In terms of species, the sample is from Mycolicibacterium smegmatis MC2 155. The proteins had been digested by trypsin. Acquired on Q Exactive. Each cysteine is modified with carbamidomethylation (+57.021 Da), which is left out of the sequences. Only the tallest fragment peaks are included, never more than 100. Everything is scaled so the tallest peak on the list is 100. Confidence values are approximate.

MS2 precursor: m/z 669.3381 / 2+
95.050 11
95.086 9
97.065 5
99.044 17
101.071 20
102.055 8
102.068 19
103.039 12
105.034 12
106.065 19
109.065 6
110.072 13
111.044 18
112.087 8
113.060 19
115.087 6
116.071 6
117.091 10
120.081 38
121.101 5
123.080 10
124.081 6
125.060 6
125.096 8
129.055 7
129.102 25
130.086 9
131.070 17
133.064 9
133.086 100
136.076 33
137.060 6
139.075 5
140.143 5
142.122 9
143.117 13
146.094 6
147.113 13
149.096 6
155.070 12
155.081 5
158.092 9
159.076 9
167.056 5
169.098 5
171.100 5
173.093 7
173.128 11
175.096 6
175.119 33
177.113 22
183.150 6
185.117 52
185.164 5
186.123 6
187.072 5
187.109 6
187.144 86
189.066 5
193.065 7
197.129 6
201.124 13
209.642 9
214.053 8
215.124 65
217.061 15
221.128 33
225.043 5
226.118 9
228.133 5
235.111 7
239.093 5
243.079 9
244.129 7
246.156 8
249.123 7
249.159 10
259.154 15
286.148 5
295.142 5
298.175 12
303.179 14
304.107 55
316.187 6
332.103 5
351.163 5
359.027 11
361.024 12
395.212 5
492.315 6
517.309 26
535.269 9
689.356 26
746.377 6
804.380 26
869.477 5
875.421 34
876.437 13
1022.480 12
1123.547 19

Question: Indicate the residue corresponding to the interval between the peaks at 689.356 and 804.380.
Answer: The spacing comes out at 115.024. That corresponds to aspartate (D), residue mass 115.027.

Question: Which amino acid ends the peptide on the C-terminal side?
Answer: The residue is arginine (R).

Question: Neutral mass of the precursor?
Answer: 1336.662 Da. Working: subtract the proton mass 1.00728 from the m/z, then multiply by 2.

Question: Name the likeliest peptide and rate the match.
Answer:
* TITFADGDTIGAR (99%)

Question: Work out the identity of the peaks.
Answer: a_2 187.144 | immonium F 120.081 | y_9 875.421 | y_1 175.119 | y_7 689.356 | y_8 804.380 | y_5 517.309 | y_11 1123.547 | y_3 303.179 | y_10 1022.480 | b_3-H2O 298.175 | y_1-NH3 158.092 | immonium R-NH3 112.087 | y_2 246.156 | b_3 316.187 | b_2-H2O 197.129 | y_3-NH3 286.148

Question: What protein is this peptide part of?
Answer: Response regulator receiver modulated FAD-dependent pyridine nucleotide-disulfide oxidoreductase (MSMEI_1480, I7FGH9), residues 324 to 336 (shared; other genes: 1).

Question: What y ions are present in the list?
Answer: y1, y2, y3, y5, y7, y8, y9, y10 and y11.